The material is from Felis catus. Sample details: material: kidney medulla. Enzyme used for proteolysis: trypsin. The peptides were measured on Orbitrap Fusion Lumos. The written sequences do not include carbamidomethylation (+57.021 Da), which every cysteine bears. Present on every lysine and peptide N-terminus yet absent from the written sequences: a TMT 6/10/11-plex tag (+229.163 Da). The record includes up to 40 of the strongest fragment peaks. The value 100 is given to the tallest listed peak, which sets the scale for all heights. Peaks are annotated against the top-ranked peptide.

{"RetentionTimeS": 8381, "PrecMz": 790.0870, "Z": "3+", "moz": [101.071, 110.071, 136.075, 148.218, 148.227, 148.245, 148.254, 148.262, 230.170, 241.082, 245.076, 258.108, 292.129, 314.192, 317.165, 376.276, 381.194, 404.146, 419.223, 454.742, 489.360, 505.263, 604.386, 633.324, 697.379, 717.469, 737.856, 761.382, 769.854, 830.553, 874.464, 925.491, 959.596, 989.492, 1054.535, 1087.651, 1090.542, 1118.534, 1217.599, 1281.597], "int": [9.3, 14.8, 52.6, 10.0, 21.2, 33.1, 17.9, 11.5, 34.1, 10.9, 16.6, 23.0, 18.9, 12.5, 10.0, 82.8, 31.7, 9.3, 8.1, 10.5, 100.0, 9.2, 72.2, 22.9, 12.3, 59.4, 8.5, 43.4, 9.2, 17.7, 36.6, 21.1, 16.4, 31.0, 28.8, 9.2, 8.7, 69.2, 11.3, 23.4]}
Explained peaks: 376.276 y1+ | 489.360 y2+ | 604.386 y3+ | 717.469 y4+ | 830.553 y5+ | 959.596 y6+ | 1087.651 y7+ | 505.263 b2+ | 633.324 b3+ | 761.382 b4+ | 874.464 b5+ | 989.492 b6+ | 1118.534 b7+ | 1281.597 b8+ | 697.379 b4-CH4SO+ | 925.491 b6-CH4SO+ | 1054.535 b7-CH4SO+ | 1217.599 b8-CH4SO+ | 1090.542 a7+ | 245.076 internal DE | 258.108 internal QE | 292.129 internal YQ | 101.071 imm Q | 136.075 imm Y | 230.170 tag ion
Candidates, best first:
* M[+15.9949]QQQLDEYQELLDIK (99%)
PTMs: oxidation on M1 | Calculated mass: 2367.2398 Da | Precursor mass error: -0.2 ppm | Explained intensity: 79% | Backbone bonds with an ion: 13 of 14 | Precursor neutral mass: 2367.239 Da